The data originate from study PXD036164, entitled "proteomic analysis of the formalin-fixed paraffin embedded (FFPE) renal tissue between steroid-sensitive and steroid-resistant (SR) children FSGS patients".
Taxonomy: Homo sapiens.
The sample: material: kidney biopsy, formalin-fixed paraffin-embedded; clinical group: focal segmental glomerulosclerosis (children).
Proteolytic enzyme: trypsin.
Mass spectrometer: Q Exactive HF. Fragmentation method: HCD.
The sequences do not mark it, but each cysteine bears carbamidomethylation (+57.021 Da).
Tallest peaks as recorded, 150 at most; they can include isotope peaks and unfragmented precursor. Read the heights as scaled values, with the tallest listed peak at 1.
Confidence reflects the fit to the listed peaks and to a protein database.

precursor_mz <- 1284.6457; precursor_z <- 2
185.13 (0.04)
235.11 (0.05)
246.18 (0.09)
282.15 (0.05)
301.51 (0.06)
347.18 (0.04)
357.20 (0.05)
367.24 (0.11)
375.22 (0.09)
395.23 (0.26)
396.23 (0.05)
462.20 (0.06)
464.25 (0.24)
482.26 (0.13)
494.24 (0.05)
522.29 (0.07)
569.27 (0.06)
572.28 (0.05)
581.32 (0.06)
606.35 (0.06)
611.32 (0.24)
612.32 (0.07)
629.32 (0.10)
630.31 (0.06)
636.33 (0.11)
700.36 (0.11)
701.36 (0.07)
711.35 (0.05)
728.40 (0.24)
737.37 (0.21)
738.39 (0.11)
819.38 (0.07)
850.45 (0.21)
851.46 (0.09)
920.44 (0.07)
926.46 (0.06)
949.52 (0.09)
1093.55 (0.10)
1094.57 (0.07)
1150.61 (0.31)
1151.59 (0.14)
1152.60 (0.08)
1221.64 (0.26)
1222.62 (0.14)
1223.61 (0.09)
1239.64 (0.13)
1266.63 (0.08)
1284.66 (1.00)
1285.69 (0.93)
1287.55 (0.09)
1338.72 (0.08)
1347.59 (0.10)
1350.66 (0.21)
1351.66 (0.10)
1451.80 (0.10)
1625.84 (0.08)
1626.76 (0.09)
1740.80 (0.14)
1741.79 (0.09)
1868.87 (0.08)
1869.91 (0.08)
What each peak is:
| m/z | ion |
|---|---|
| 246.18 | y(2) |
| 375.22 | y(3) |
| 522.29 | y(4) |
| 636.33 | y(5) |
| 737.37 | y(6) |
| 850.45 | y(7) |
| 949.52 | y(8) |
| 1150.61 | y(11) |
| 1221.64 | y(12) |
| 611.32 | y(12)^2+ |
| 1350.66 | y(13) |
| 1625.84 | y(15) |
| 1868.87 | y(17) |
| 282.15 | b(3) |
| 395.23 | b(4) |
| 482.26 | b(5) |
| 629.32 | b(6) |
| 700.36 | b(7) |
| 1347.59 | b(12) |
| 926.46 | y(17)-NH3^2+ |
| 464.25 | b(5)-H2O |
| 462.20 | internal FAQD |
| 396.23 | b(4) 13C |
| 701.36 | b(7) 13C |
| 851.46 | y(7) 13C |
| 1351.66 | y(13) 13C |
Hits:
1) (pyro)-QVALSFAQDFQEAGGSVLTNFEVK, firm
Modified residues: cyclisation to pyroglutamate on the N-terminus; Chemical formula: C116H174N28O38; Theoretical neutral mass: 2567.2544 Da; Precursor error: +8.7 ppm; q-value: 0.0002; From protein: L-2-hydroxyglutarate dehydrogenase, mitochondrial (L2HGDH, Q9H9P8); Protein positions: 197-220; Protein's organism: Homo sapiens; Precursor neutral mass: 2567.277 Da